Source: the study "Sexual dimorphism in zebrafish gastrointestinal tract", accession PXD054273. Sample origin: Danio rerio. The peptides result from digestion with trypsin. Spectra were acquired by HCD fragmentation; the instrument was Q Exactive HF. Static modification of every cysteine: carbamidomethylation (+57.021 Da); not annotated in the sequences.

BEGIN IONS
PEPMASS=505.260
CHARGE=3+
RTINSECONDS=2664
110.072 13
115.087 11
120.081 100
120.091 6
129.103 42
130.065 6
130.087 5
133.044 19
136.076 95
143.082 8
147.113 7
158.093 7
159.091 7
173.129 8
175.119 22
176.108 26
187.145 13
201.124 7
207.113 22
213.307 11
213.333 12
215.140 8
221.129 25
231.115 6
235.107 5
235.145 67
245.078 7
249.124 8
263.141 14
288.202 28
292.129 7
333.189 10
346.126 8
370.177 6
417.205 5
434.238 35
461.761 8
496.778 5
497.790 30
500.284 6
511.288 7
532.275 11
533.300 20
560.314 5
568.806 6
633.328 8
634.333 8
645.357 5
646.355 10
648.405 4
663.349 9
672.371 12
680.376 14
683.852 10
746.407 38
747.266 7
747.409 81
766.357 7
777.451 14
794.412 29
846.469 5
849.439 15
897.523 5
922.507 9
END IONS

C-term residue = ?
Arginine, R.

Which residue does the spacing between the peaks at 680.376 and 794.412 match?
A residue mass of 114.043, that of asparagine (N), matches the observed gap of 114.036.

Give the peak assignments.
y(1)+ +R 175.119 | y(3)+ +SA 333.189 | y(4)+ +T 434.238 | y(5)+ +V 533.300 | y(6)+ +F 680.376 | y(7)+ +N 794.412 | y(8)+ +K 922.507 | y(8)++ 461.761 | y(9)++ +V 511.288 | y(10)++ +D 568.806 | y(11)++ +E 633.328 | y(12)++ +T 683.852 | b(2)+ +FT 249.124 | y(1)-NH3+ 158.093 | y(4)-NH3+ 417.205 | y(6)-NH3+ 663.349 | b(2)-H2O+ 231.115 | a(2)+ 221.129 | int(TED) 346.126 | Imm-F 120.081

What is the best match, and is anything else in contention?
FTEDVKNFVTSAR (0.99)

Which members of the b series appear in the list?
b2.

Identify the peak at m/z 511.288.
m/z 511.288 = y(9)++; the last 9 residues (VKNFVTSAR), charge 2+.

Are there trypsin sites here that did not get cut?
Yes: after K6 (1 in all).